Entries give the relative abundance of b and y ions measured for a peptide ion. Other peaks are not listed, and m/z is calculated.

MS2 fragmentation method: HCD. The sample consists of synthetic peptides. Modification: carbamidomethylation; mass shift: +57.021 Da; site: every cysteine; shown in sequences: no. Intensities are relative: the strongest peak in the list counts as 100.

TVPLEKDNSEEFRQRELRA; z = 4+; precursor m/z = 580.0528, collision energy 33
201.123 13 b2
258.152 2 y6+++
359.240 3 y3
402.223 3 y9+++
445.237 2 y10+++
512.262 17 y12+++
538.310 2 y8++
550.605 6 y13+++
593.303 13 y14+++
636.317 42 y15+++
674.012 30 y16+++
706.363 100 y17+++
710.868 2 y11++
767.890 6 y12++
825.403 7 y13++
889.451 3 y14++
953.972 6 y15++

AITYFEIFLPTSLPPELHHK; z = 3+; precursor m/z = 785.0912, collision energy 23
147.113 1 y1
185.128 49 b2
284.172 3 y2
286.176 37 b3
429.235 30 y7++
449.239 10 b4
485.777 1 y8++
529.293 1 y9++
534.315 1 y4
596.308 9 b5
628.343 44 y11++
684.885 25 y12++
725.350 12 b6
758.420 54 y13++
760.410 5 y6
814.962 36 y14++
838.435 9 b7
857.463 60 y7
879.483 60 y15++
953.017 94 y16++
970.547 3 y8
985.503 10 b8
1034.549 50 y17++
1035.551 34 b18++
1057.579 3 y9
1085.073 100 y18++
1098.587 8 b9
1255.679 20 y11
1368.763 1 y12

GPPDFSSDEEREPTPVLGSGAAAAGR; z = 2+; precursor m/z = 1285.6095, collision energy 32
155.081 3 b2
175.119 12 y1
660.342 4 y8
717.364 5 y9
755.410 14 y16++
819.932 17 y17++
830.448 3 y10
884.453 65 y18++
1026.569 7 y12
1028.998 5 y21++
1102.533 100 y22++
1160.046 10 y23++
1198.554 3 b25++
1208.572 17 y24++
1217.507 5 b11
1224.670 22 y14
1257.099 4 y25++
1346.550 10 b12
1353.712 6 y15
1509.813 4 y16
1853.855 3 b17